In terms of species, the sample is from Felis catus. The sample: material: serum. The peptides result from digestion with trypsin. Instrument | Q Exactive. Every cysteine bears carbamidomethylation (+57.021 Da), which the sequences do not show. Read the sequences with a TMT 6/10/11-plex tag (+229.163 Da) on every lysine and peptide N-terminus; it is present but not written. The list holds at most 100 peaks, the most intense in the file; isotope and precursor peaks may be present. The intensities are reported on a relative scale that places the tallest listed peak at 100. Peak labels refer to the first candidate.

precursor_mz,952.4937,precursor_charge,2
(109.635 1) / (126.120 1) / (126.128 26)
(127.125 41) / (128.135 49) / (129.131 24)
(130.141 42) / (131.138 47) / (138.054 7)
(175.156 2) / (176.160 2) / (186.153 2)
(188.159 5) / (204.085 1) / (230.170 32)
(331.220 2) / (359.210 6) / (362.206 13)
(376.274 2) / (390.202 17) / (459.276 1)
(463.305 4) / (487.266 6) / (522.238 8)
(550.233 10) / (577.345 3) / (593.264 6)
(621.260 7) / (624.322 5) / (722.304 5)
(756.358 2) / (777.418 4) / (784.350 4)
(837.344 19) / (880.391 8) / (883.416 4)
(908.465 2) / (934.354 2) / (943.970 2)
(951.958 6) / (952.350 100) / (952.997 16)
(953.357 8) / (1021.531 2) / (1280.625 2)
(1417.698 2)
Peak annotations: y1 at 376.27 | y2 at 463.31 | y3 at 577.35 | y5 at 777.42 | y6 at 908.47 | y7 at 1021.53 | y9 at 1280.63 | y10 at 1417.70 | b1 at 359.21 | b2 at 487.27 | b3 at 624.32 | b4 at 784.35 | b5 at 883.42 | a1 at 331.22 | a2 at 459.28 | a4 at 756.36 | precursor-NH3^2 at 943.97 | reporter ion at 126.12 | reporter ion at 126.13 | reporter ion at 127.13 | reporter ion at 128.14 | reporter ion at 129.13 | reporter ion at 130.14 | reporter ion at 131.14
Rank 1: EQHCVIMAENSK - 0.99
Elemental formula: C74[13C]8H136N20[15N]2O25S2
Theoretical neutral mass: 1902.9697 Da
Error: +1.6 ppm
Explained intensity: 51%
Backbone bonds with an ion: 10 of 11
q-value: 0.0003
Measured neutral mass: 1902.973 Da
Order not shown by the fragments: A8-E9